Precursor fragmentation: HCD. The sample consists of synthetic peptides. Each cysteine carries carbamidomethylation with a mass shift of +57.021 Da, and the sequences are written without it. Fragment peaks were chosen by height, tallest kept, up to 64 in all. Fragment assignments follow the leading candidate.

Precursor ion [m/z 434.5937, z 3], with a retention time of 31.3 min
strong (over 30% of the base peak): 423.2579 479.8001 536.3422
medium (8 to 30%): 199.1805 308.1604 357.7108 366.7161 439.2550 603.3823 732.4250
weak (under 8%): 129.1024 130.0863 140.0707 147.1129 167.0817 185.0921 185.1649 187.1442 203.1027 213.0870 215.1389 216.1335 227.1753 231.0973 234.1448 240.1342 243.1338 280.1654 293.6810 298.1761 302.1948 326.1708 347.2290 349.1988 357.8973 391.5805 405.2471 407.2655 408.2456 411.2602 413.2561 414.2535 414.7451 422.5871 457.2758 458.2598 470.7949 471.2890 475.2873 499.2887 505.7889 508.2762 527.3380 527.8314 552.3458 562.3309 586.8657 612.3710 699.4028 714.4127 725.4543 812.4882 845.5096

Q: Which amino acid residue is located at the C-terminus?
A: It is lysine (K).

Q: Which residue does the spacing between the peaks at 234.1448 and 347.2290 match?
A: A gap of 113.0842 fits leucine or isoleucine (L/I), residue mass 113.0841.

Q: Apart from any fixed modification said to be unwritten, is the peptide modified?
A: No.

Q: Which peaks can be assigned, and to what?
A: 129.1024 y1-H2O, 130.0863 y1-NH3, 147.1129 y1, 187.1442 int(TL-CO), 199.1805 int(LL-CO), 203.1027 a2, 213.0870 b2-H2O, 215.1389 int(TL), 216.1335 y2-H2O, 227.1753 int(LL), 231.0973 b2, 234.1448 y2, 243.1338 int(LE), 293.6810 y5-NH3++, 302.1948 y5++, 326.1708 b3-H2O, 347.2290 y3, 357.7108 y6-H2O++, 357.8973 y9+++, 366.7161 y6++, 391.5805 y10+++, 414.7451 y7-NH3++, 423.2579 y7++, 439.2550 b4-H2O, 457.2758 y4-H2O, 458.2598 y4-NH3, 470.7949 y8-H2O++, 471.2890 y8-NH3++, 475.2873 y4, 479.8001 y8++, 499.2887 int(LEKQ), 527.3380 y9-H2O++, 527.8314 y9-NH3++, 536.3422 y9++, 586.8657 y10++, 603.3823 y5, 714.4127 y6-H2O, 732.4250 y6, 845.5096 y7

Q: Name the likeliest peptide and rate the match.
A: ETLLLEKQISK (secure)